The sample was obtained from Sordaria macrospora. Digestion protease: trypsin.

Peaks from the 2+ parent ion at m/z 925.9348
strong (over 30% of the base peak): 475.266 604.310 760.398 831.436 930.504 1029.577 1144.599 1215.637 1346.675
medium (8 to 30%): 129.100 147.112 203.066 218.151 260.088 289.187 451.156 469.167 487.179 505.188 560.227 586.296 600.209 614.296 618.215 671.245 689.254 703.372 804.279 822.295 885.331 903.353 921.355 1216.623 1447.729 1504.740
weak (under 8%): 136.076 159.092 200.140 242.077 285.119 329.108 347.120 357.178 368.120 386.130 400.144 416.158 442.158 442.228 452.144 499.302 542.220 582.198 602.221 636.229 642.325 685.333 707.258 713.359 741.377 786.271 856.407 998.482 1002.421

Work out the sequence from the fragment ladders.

Given a precursor m/z of 925.9348 and a charge of 2+, the neutral mass equals 1849.855 Da.

y ladder from the C-terminus, baseline water + proton = 19.018:
y1 147.112: +128.094 = K
y2 218.151: +71.039 = A
y3 289.187: +71.036 = A
y4 475.266: +186.079 = W
y5 604.310: +129.044 = E
y6 703.372: +99.062 = V
y7 760.398: +57.026 = G
y8 831.436: +71.038 = A
y9 930.504: +99.068 = V
y10 1029.577: +99.073 = V
y11 1144.599: +115.022 = D
y12 1215.637: +71.038 = A
y13 1346.675: +131.038 = M
y14 1447.729: +101.054 = T
y15 1504.740: +57.011 = G
Difference between MH+ and the last y ion: 346.12 = perhaps C(+57.02) + W (order unknown)

b ions in order from the N-terminus, measured from a proton (1.007):
b2 203.066: +202.059 = perhaps A + M, or D + S (order unknown)
b3 260.088: +57.022 = G
b4 347.120: +87.032 = S
b6 505.188: +158.068 = perhaps A + S, or G + T (order unknown)
b7 636.229: +131.041 = M
b 822.295: +186.066 = perhaps W, or A + D, or E + G (order unknown)
b 921.355: +99.060 = V

Sequence with mass gaps: [202.059]GSGTMADVVAGVEWAAK.

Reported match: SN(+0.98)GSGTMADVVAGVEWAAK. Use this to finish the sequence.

Gap 202.059 -> SN(+0.98) (202.059)
Whole peptide: calculated 1849.852 Da, measured 1849.855.

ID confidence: 98%
Matched peaks: 1215.637 [y12] | 831.436 [y8] | 930.504 [y9] | 1144.599 [y11] | 760.398 [y7] | 1346.675 [y13] | 1029.577 [y10] | 475.266 [y4] | 604.310 [y5] | 487.179 [b6-18] | 289.187 [y3] | 1504.740 [y15] | 618.215 [b7-18] | 689.254 [b8-18] | 1447.729 [y14] | 218.151 [y2] | 260.088 [b3] | 505.188 [b6] | 822.295 [b9] | 903.353 [b10-18] | 147.112 [y1] | 203.066 [b2] | 703.372 [y6] | 804.279 [b9-18] | 586.296 [y5-18] | 921.355 [b10] | 636.229 [b7] | 329.108 [b4-18] | 386.130 [b5-18] | 159.092 [imm(W)] | 347.120 [b4] | 200.140 [y2-18] | 242.077 [b3-18] | 1002.421 [b11-18] | 357.178 [internal AGVE]